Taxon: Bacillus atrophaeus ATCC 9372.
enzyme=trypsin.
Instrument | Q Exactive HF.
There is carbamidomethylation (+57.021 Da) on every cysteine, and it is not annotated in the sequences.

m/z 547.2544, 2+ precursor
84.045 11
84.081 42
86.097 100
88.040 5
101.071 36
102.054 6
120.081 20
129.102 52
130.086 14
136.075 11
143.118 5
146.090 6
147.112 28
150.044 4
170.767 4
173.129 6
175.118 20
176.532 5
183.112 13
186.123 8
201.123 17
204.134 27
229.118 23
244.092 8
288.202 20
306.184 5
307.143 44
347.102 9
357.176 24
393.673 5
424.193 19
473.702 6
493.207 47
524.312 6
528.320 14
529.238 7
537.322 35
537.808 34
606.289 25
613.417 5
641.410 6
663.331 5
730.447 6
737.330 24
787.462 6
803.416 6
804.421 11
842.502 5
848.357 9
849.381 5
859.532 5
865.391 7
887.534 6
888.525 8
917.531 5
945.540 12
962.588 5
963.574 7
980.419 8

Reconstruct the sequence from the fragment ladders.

With a charge of 2+, the precursor at m/z 547.2544 amounts to 1092.494 Da as a neutral molecule.

y series, C-terminal end first, starting from the mass of water plus a proton (19.018):
y1 147.112: +128.094 = K
y2 307.143: +160.031 = C(+57.02)
y? 493.207: +186.064 = a gap that may be W, or A + D, or E + G (this step gives no order)
y? 606.289: +113.082 = L/I
y? 737.330: +131.041 = M
y? 865.391: +128.061 = Q
y? 980.419: +115.028 = D
Interval from the last y ion to the full peptide (MH+): 113.08 = L/I

The b-ion series, read from the N-terminus, with a start of 1.007 (one proton):
b2 229.118: +228.111 = a gap that may be D + L/I, or E + V, or M + P (this step gives no order)
b3 357.176: +128.058 = Q

Combined: LDQML<186.064>CK. These steps give only the mass of each gap. Mass does not tell L from I, so L stands for either.

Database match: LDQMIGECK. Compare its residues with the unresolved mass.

186.064 Da is GE, whose residues add up to 186.064.
Calculated mass 1092.494 Da; observed 1092.494 Da.

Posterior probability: 0.99
Ion assignments: 84.045: immonium E-H2O, 84.081: immonium K-NH3, 86.097: immonium L/I, 88.040: immonium D, 101.071: immonium Q, 102.054: immonium E, 129.102: y1-H2O, 130.086: y1-NH3, 147.112: y1, 201.123: a2, 229.118: b2, 244.092: DQ internal, 307.143: y2, 347.102: GEC internal, 357.176: b3, 424.193: y7-H2O 2+, 493.207: y4, 606.289: y5, 737.330: y6, 848.357: y7-NH3, 865.391: y7, 980.419: y8